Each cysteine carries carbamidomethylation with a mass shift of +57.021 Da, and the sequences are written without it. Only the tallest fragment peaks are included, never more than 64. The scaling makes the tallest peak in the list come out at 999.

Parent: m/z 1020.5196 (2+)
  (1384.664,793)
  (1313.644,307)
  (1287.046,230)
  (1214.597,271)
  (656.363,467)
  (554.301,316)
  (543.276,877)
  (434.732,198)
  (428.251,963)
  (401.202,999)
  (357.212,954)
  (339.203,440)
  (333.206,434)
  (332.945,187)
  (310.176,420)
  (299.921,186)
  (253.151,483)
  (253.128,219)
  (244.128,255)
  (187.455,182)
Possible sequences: {"[Carbamyl]-VTLADIAVCCVLQMLYK": 0.90}
Modifications: carbamylation on the N-terminus
Calculated mass: 2039.0254 Da
Intensity explained: 74%
Bond coverage: 8 of 16
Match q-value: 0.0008
Residues whose order the peaks leave open: V1-T2, V8-Q13, M14-L15, Y16-K17
Identified fragments:
- b(2), 244.128
- y(2), 310.176
- b(3)-H2O, 339.203
- b(3), 357.212
- internal TLAD, 401.202
- b(4), 428.251
- b(5), 543.276
- y(4), 554.301
- b(6), 656.363
- y(10), 1313.644
- y(11), 1384.664

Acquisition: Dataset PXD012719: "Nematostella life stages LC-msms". Species: Nematostella vectensis. Protease: trypsin. What were the spectra measured on? Q Exactive. Multiply charged fragments may be listed at their singly charged m/z, since the data were charge-deconvoluted.